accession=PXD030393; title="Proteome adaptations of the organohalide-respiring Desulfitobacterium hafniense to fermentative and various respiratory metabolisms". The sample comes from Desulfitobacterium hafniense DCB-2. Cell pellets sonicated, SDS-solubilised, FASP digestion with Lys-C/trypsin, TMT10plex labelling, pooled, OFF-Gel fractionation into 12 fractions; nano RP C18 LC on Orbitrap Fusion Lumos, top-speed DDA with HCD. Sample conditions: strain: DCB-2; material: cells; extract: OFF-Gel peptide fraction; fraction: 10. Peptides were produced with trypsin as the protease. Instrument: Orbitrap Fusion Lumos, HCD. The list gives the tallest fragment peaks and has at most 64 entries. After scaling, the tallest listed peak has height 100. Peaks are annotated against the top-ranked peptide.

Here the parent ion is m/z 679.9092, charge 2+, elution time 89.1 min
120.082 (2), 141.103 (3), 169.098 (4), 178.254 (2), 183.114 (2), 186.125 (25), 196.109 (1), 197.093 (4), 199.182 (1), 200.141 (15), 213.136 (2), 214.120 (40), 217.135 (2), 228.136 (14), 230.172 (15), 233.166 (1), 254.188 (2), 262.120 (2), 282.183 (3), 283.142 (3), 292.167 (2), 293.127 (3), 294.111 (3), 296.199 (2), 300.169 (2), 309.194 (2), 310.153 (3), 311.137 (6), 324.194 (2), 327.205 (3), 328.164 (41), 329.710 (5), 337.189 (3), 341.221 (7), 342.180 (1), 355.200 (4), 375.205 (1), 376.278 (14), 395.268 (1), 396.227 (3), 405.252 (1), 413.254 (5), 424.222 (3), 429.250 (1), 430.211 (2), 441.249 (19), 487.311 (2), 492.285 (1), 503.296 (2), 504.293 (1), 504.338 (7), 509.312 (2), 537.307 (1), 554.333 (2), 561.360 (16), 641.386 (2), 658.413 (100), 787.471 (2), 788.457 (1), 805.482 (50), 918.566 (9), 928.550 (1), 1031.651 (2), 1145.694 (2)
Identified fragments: 120.08 = Imm-F, 186.13 = a2, 196.11 = b2-H2O, 197.09 = b2-NH3, 200.14 = internal NL-CO, 214.12 = b2, 228.14 = internal NL, 230.17 = whole tag, 283.14 = internal PGQ, 300.17 = a3, 310.15 = b3-H2O, 311.14 = b3-NH3, 327.21 = internal VNL, 328.16 = b3, 341.22 = internal NLI, 376.28 = y1, 413.25 = a4, 424.22 = b4-NH3, 430.21 = internal FPGQ, 441.25 = b4, 487.31 = y2-NH3, 504.34 = y2, 537.31 = b5-NH3, 554.33 = b5, 561.36 = y3, 641.39 = y4-NH3, 658.41 = y4, 788.46 = y5-NH3, 805.48 = y5, 918.57 = y6, 1031.65 = y7, 1145.69 = y8
Leading candidate: NVNLIFPGQK[TMT6plex] (prob. 0.99)
PTMs: a TMT 6/10/11-plex tag on K10; Calculated mass: 1357.7921 Da; Precursor error: +8.7 ppm; From protein: Peptidoglycan-binding LysM (Dhaf_2242, B8FSR2); Protein's organism: Desulfitobacterium hafniense; Order not fixed by the main ion series: N1-V2